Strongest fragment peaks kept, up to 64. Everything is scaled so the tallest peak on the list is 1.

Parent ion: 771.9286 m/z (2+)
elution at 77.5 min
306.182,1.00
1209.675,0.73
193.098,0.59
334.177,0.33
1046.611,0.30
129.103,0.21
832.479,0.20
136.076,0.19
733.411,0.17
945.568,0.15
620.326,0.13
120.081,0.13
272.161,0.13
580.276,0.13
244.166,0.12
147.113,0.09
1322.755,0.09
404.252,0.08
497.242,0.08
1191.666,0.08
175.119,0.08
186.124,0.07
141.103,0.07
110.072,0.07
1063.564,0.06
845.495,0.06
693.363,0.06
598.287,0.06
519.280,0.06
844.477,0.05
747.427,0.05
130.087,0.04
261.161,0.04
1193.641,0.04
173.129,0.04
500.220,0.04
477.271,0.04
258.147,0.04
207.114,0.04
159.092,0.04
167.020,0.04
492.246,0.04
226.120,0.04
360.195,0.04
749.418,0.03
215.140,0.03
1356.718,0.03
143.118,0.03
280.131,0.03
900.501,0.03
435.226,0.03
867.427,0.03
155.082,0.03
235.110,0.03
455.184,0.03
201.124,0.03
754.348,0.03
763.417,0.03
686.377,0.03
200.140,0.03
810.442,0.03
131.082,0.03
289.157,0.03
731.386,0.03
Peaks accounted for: y1 = 147.113 | y3 = 404.252 | y4 = 519.280 | y5 = 620.326 | y6 = 733.411 | y7 = 832.479 | y8 = 945.568 | y9 = 1046.611 | y10 = 1209.675 | y11 = 1322.755 | b2 = 334.177 | b3 = 497.242 | b4 = 598.287 | b6 = 810.442 | y1-H2O = 129.103 | y1-NH3 = 130.087 | y2-H2O = 258.147 | y10-H2O = 1191.666 | b4-H2O = 580.276 | b5-H2O = 693.363 | a1 = 193.098 | a2 = 306.182 | parent-NH3^2+ = 763.417 | int(TL) = 215.140 | int(YTLV) = 477.271 | Y immonium = 136.076
Assignment: (cam)-YLYTLVITDKEK
P(correct): 80%
Competing matches: -
Observed mass: 1541.843 Da

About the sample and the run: The analysed material came from Homo sapiens. The study examines how H3.3K27M oncohistones drive CREB5/ID1 expression to sustain stem-like states in diffuse intrinsic pontine glioma cells, and how CREB5 cooperates with BRG1. Flag-tag immunoprecipitation coupled with mass spectrometry was used to identify interaction partners of a Flag-tagged bait, compared with an empty-vector control. Cleaved with trypsin. Note that the data were acquired on Q Exactive HF with HCD fragmentation.